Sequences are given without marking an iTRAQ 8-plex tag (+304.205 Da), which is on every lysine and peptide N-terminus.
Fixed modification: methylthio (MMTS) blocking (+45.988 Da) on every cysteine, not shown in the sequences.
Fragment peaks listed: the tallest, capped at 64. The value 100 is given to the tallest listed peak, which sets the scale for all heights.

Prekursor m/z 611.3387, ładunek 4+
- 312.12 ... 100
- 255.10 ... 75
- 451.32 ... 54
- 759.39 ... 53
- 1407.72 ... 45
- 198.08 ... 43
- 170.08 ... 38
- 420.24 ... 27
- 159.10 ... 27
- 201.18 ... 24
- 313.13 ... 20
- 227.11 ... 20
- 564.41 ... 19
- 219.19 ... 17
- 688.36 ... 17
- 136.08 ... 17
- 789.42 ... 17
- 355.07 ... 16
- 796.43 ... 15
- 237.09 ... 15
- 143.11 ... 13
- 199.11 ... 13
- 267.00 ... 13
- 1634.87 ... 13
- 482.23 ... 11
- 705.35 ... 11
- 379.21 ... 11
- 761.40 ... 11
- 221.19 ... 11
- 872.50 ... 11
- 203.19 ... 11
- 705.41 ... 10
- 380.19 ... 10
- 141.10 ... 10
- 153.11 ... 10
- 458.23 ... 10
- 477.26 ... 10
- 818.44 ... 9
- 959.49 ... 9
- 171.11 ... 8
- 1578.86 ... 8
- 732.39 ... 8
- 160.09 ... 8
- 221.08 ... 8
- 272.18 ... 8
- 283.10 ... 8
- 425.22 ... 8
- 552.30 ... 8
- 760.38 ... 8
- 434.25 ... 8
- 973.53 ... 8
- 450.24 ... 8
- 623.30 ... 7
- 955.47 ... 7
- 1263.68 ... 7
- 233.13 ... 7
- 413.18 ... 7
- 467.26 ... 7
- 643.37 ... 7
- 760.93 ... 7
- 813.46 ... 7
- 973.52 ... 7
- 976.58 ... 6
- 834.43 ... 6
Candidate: DGPNALTPPPTTPEWIK
Chance of being right: 90%
Runners-up: -
Modifications: only the fixed ones
Calculated monoisotopic mass: 2441.3416 Da
Explained intensity: 18%
Protein: Sodium/potassium-transporting ATPase subunit alpha-1 (ATP1A1, P05023)
Taxon: Homo sapiens
Observed mass: 2441.326 Da
Order taken from the database: P3-N4, L6-T7, P8-T12, P13-W15
Labelled peaks: {"420.24": "b1", "451.32": "y1", "477.26": "b2", "564.41": "y2", "688.36": "b4", "759.39": "b5", "973.53": "b7", "976.58": "y5"}

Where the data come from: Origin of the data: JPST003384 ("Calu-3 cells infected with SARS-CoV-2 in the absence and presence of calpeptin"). Species: Homo sapiens. Conditions of this sample: strain: Calu-3; material: cells. Proteolytic enzyme: trypsin. Spectrometer: TripleTOF 5600.